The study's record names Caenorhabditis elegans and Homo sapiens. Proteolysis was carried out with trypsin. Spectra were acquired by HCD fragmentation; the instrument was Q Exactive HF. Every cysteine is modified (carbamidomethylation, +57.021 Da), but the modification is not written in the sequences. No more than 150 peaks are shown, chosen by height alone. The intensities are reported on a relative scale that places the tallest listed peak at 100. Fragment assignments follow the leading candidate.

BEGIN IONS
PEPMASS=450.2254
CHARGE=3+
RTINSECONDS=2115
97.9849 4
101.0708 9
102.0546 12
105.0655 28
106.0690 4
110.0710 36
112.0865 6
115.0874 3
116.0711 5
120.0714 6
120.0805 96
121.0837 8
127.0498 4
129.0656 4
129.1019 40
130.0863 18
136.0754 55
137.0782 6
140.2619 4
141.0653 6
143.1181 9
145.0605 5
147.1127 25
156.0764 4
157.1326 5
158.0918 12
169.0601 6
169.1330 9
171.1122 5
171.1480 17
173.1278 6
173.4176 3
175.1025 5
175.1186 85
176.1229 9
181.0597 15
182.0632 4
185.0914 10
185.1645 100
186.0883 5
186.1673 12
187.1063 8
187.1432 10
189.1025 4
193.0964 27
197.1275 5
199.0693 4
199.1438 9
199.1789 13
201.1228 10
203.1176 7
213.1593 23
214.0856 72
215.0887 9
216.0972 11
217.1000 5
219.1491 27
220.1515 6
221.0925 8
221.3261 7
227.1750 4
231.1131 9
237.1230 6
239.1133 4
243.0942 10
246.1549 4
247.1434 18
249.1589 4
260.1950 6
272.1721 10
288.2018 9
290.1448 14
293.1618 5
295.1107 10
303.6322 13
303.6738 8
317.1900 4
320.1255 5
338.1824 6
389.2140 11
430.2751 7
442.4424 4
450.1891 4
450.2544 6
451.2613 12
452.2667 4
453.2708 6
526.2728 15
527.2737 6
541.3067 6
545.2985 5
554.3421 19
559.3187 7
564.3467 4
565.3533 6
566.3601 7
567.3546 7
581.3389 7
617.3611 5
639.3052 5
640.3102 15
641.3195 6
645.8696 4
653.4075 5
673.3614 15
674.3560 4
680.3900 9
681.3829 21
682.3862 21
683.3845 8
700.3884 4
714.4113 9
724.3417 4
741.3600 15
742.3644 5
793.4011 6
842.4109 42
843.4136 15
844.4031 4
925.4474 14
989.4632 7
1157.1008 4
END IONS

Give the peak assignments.
110.0710 = H immonium, 112.0865 = R-NH3 immonium, 120.0805 = F immonium, 121.0837 = F immonium iso1, 158.0918 = y1-NH3, 175.1186 = y1, 176.1229 = y1 iso1, 185.1645 = a2, 186.1673 = a2 iso1, 213.1593 = b2, 290.1448 = y2, 389.2140 = y3, 526.2728 = y4, 527.2737 = y4 iso1, 640.3102 = y5, 641.3195 = y5 iso1, 724.3417 = y6-NH3, 741.3600 = y6, 742.3644 = y6 iso1, 842.4109 = y7, 843.4136 = y7 iso1, 925.4474 = y8-CH4SO

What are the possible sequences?
  IVFM(ox)TTNHVDR - 99%

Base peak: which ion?
The ion a2 accounts for m/z 185.1645: the first 2 residues (IV), charge 1+, minus CO.

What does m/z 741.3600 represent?
The peak at m/z 741.3600 is assigned to y6, which represents the last 6 residues (TNHVDR), charge 1+.